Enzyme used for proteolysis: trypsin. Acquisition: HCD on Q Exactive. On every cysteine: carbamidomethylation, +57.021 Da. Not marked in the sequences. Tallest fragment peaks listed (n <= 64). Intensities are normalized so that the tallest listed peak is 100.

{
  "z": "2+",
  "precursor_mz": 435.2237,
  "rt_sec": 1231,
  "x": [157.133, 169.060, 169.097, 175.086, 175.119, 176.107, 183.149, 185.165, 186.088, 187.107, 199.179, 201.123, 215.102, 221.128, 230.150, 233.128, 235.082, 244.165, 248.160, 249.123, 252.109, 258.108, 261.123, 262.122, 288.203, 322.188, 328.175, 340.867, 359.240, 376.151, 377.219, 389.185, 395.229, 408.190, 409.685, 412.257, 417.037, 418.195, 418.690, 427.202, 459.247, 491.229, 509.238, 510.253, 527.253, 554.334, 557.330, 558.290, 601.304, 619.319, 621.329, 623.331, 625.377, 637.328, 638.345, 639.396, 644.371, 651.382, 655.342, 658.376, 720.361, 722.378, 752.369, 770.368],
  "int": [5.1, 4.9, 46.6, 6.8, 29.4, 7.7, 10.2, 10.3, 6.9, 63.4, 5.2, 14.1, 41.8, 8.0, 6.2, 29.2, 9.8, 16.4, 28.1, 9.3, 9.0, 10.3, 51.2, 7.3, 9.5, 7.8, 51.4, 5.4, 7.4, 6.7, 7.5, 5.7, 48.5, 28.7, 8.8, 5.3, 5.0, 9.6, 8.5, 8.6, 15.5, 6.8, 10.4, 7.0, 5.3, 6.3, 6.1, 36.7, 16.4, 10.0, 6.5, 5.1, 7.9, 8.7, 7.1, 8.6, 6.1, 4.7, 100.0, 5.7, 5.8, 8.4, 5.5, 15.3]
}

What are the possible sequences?
VDPYFTK - 0.95

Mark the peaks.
[(187.11, "a2"), (215.10, "b2"), (221.13, "int FT-CO"), (230.15, "y2-H2O"), (233.13, "int PY-CO"), (248.16, "y2"), (249.12, "int FT"), (261.12, "int PY"), (328.18, "y5(2+)"), (376.15, "int DPY"), (377.22, "y3-H2O"), (395.23, "y3"), (408.19, "int PYF"), (509.24, "int PYFT"), (558.29, "y4"), (637.33, "y5-H2O"), (655.34, "y5"), (770.37, "y6")]

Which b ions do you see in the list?
b2.